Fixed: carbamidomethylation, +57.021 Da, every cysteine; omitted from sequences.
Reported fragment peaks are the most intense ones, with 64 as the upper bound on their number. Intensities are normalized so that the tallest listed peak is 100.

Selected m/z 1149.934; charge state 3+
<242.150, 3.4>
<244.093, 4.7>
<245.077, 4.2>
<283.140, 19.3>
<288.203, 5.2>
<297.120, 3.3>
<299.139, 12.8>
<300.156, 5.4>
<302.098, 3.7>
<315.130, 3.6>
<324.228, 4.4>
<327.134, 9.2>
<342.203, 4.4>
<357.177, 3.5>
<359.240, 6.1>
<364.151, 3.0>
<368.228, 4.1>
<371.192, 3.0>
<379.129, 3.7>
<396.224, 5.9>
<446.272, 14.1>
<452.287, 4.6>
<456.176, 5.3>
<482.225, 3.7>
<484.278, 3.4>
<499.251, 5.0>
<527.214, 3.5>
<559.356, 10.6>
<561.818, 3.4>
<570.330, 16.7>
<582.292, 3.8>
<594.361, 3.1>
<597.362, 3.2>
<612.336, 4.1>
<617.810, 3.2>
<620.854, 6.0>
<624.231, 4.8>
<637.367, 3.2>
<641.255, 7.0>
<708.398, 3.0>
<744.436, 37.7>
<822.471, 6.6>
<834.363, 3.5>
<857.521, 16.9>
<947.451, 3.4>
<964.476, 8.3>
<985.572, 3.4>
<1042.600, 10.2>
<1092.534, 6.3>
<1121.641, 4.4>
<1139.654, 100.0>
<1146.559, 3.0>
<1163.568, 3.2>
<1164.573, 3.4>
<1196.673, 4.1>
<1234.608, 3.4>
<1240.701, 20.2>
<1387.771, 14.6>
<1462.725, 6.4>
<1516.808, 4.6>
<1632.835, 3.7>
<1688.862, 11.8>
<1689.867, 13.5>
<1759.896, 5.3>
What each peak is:
1139.654  y11
744.436  y7
1240.701  y12
283.140  internal-ANP
857.521  y8
570.330  y11^2
1387.771  y13
446.272  y4
299.139  a2
559.356  y5
1042.600  y10
327.134  b2
964.476  b8
641.255  b5
1462.725  b13
1092.534  b9
359.240  y3
620.854  y12^2
396.224  internal-ANPL
300.156  internal-ALD
456.176  b3
288.203  y2
624.231  b5-NH3
244.093  internal-AGD
452.287  internal-PLLQ
1516.808  y14
324.228  internal-PLL
342.203  internal-LDL
1121.641  y11-H2O
245.077  internal-DE
612.336  y12-NH3^2
302.098  internal-GDE
315.130  internal-EAN
834.363  b7-NH3
357.177  internal-LAGD
527.214  b4
1164.573  b10 isotope
947.451  b8-NH3
985.572  y9
561.818  y11-NH3^2
242.150  internal-LQ
1234.608  b11
297.120  internal-EAN-H2O
1163.568  b10
594.361  internal-PLLQAA
371.192  internal-AALD
364.151  internal-YEA
Putative IDs:
1. YYEANPLLQAALDLLAGDEFTPGQIGQLSAIR (confident)
PTMs: none
Chemical formula: C156H243N39O49
Monoisotopic mass: 3446.7722 Da
Bonds covered: 21 of 31
Species: Aliivibrio salmonicida

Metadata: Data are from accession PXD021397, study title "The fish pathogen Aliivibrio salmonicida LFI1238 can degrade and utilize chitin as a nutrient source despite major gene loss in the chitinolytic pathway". Taxon: Aliivibrio salmonicida LFI1238. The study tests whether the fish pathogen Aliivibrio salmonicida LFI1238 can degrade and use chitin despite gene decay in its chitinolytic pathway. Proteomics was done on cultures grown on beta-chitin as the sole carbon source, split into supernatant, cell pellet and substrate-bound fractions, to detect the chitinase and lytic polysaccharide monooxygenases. The sample: strain: LFI1238; medium: minimal medium with 1% beta-chitin as sole carbon source; time: mid-exponential phase. Enzyme: trypsin. Instrument and fragmentation method: Q Exactive, HCD.